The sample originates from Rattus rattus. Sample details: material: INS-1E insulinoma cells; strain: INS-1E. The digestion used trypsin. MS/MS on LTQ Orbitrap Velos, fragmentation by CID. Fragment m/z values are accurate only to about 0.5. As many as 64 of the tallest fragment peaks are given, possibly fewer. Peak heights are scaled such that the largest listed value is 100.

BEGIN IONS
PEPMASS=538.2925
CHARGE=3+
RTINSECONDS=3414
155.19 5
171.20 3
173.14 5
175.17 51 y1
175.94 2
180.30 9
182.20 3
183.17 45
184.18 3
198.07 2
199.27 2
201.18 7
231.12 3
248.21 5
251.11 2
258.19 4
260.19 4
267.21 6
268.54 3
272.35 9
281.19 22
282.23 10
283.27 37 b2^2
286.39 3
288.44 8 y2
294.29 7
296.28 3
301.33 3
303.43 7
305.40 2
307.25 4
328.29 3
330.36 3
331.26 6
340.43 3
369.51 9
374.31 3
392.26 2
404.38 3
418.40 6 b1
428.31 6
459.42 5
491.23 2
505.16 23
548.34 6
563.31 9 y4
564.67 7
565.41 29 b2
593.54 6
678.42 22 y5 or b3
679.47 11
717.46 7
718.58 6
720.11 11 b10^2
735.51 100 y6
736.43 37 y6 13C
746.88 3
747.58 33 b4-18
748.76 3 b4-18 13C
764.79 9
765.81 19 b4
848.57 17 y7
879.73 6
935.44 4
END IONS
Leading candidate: (+304.21)-LFLSIGDDC(+57.02)LR
Chance of being right: 0.99
Also possible: n/a
Modified residues: an iTRAQ 8-plex tag on the N-terminus and carbamidomethylation on C9
Calculated monoisotopic mass: 1611.8597 Da
Precursor error: -2.5 ppm
Cleavages seen: 7 of 10
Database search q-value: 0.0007
Precursor neutral mass: 1611.856 Da
Order taken from the database: L3-S4, G6-D7, D8-C9